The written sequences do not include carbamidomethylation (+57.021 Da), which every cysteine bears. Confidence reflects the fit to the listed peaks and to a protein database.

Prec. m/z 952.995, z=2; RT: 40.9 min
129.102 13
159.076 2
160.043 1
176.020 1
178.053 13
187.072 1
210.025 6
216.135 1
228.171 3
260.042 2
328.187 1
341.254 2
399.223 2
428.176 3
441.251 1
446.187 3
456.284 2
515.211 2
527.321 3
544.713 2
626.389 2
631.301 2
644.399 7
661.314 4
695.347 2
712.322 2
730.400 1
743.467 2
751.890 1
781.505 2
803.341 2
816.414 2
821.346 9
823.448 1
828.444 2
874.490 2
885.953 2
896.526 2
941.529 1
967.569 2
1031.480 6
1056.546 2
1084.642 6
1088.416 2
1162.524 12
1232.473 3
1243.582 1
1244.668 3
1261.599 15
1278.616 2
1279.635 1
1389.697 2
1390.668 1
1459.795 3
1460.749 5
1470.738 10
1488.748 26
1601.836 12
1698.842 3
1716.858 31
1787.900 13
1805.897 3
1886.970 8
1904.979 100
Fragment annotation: 1904.979 precursor+ | 1716.858 b16+ | 1488.748 b14+ | 1261.599 b12+ | 1787.900 b17+ | 1162.524 b11+ | 1601.836 b15+ | 1470.738 b14-H2O+ | 821.346 b8+ | 644.399 y6+ | 1031.480 b10+ | 1084.642 y10+ | 1460.749 a14+ | 661.314 b7+ | 428.176 b5-H2O+ | 1459.795 y13+ | 1698.842 b16-H2O+ | 1244.668 y11+ | 446.187 b5+ | 228.171 int(VK) | 803.341 b8-H2O+ | 456.284 int(KVLD) | 695.347 b13++ | 1389.697 b13+ | 874.490 y8+ | 885.953 b17-NH3++ | 631.301 b12++ | 626.389 y6-H2O+ | 743.467 y7+ | 515.211 b6-H2O+ | 399.223 y4-H2O+ | 159.076 b2+ | 341.254 int(KVL) | 1243.582 b12-H2O+ | 216.135 int(SK) | 328.187 int(VLD) | 441.251 int(PLMV) | 187.072 int(GE) | 730.400 y13++ | 823.448 y15++
Ranking:
1. TGTGESKCPLMVKVLDAV: 0.99
Chemical formula: C81H141N21O27S2
Theoretical neutral mass: 1903.9747 Da
Protein match: Transthyretin (TTR, P02766)
Protein positions: 23-40
Taxon: Homo sapiens
Precursor neutral mass: 1903.975 Da

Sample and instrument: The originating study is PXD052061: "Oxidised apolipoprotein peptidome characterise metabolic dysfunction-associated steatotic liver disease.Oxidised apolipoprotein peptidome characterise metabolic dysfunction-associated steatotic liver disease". Organism of origin: Homo sapiens. The sample: material: serum. Which protease was used? None; the peptides were measured undigested. Analysis was carried out on Q Exactive.